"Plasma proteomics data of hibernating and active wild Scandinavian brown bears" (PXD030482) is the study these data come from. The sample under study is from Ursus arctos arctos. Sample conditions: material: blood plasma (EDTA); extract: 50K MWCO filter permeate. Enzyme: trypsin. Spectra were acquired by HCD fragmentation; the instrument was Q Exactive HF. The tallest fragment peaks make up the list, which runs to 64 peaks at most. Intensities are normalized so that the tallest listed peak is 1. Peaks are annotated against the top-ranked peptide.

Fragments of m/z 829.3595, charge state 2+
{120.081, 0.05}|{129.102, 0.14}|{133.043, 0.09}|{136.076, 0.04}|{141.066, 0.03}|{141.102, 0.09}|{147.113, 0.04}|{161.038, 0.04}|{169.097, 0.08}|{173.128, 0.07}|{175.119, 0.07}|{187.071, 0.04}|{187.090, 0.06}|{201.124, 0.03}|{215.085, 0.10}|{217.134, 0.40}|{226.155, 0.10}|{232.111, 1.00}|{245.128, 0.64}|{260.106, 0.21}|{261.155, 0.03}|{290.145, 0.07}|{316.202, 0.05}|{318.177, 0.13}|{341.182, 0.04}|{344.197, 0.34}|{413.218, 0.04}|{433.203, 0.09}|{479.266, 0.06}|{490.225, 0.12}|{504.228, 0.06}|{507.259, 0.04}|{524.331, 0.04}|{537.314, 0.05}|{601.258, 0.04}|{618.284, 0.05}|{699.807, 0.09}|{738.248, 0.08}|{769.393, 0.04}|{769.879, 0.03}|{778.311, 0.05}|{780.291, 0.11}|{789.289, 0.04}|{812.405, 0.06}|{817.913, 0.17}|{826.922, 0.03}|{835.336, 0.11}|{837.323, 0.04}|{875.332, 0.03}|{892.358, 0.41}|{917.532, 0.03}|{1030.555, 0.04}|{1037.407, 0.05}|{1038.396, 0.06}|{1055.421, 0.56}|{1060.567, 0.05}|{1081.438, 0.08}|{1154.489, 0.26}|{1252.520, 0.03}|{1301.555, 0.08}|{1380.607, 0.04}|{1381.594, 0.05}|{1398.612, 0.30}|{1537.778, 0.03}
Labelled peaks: 147.113: y1+ +K | 261.155: y2+ +N | 318.177: y3+ +G | 433.203: y4+ +N(+0.98) | 490.225: y5+ +G | 618.284: y6+ +Q | 778.311: y7+ +C(+57.02) | 835.336: y8+ +G | 892.358: y9+ +G | 1055.421: y10+ +Y | 1154.489: y11+ +V | 1301.555: y12+ +F | 1398.612: y13+ +P | 699.807: y13++ | 260.106: b2+ +C(+57.02)V | 504.228: b4+ +PF | 129.102: y1-H2O+ | 601.258: y6-NH3+ | 875.332: y9-NH3+ | 1038.396: y10-NH3+ | 1381.594: y13-NH3+ | 133.043: a1+ | 232.111: a2+ | 217.134: int. PF-CO | 245.128: int. PF | 344.197: int. VPF | 507.259: int. PFVY | 120.081: immonium F | 136.076: immonium Y
First choice: C(+57.02)VPFVYGGC(+57.02)QGN(+0.98)GNK
Assignment confidence: 99%
Other candidates: -
Mods: carbamidomethylation on C1, carbamidomethylation on C9 and deamidation on N12 | Chemical formula: C70H104N20O23S2 | Theoretical neutral mass: 1656.7025 Da | Mass error: +1.2 ppm | Intensity explained: 73%